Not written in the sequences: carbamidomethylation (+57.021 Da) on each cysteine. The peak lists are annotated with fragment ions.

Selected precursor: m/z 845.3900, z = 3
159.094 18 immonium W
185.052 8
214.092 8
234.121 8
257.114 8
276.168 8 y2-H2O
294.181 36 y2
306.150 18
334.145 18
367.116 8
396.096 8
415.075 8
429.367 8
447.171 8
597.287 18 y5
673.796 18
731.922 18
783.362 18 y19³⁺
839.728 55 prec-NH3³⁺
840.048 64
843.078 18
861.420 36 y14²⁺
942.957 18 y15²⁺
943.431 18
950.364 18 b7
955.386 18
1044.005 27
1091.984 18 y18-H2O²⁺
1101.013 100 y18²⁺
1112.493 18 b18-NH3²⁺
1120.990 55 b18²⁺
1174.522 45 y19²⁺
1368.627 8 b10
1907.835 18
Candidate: WFDSNYHYVRPTFSHSTDFK 0.90
Elemental formula: C119H156N30O33
Monoisotopic mass: 2533.1451 Da
Precursor error: +1.2 ppm
Share of listed intensity explained: 61%
Precursor neutral mass: 2533.148 Da
Stretches of unproven order: D3-N5, Y8-R10, P11-H15, S16-D18, F19-K20

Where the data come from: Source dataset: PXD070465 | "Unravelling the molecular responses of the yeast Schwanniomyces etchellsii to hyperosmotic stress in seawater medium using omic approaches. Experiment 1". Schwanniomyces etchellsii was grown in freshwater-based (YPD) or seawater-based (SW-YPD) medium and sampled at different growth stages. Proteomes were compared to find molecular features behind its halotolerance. The sample: organism: Schwanniomyces etchellsii; strain: CECT 11406; material: yeast cells. Digestion enzyme: trypsin. Instrument of acquisition: TripleTOF 6600+.